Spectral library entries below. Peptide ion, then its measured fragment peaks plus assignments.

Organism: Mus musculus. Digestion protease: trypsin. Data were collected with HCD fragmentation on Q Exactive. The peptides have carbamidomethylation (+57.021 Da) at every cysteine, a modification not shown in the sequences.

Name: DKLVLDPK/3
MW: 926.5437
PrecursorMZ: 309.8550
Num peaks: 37
123.0807 19
125.1575 3
129.1025 46 y1-H2O
130.0862 18 y1-NH3
136.0754 5
137.0585 3
139.0753 4
143.1184 5
147.1131 23 y1
169.0854 4
171.4218 3
179.0665 3
183.0769 13
183.1127 3
194.1180 21
209.0918 6
214.6467 5
226.1180 17 b2-H2O
226.1554 18 y2-H2O
244.1299 16 b2
244.1657 100 y2
251.0880 11
259.3731 3
267.1349 4
270.1810 5
274.1865 3
281.1523 5
291.1205 4
298.1739 3
302.3279 4
321.1890 4
339.2020 25 b3-H2O
357.2143 22 b3
369.2508 4
428.2870 4 a4
430.1967 3
456.2816 18 b4
Estimated probability: 95%

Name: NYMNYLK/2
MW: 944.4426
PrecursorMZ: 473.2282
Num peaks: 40
120.0809 100
129.1024 28 y1-H2O
130.0498 8
130.0863 18 y1-NH3
136.0757 85 imm(Y)
146.0600 8
147.1127 22 y1
156.0768 30
159.0915 27
170.0603 7
173.1284 16
175.1190 29
183.1132 7
186.0884 7
187.1442 13
197.1281 17
199.1803 22
201.1235 17
227.1749 6
233.0918 11
246.0905 15
249.1231 39
249.1592 27
250.1183 26 a2
260.1961 13 y2
277.1544 8
278.1131 8 b2
290.1454 25
375.1010 6
401.2145 9
409.1541 15 b3
462.1931 7
505.2782 9
533.2313 18
537.3058 9 y4
538.2708 7
651.3578 6
668.3436 11 y5
719.3072 26
731.4276 8
Estimated probability: 95%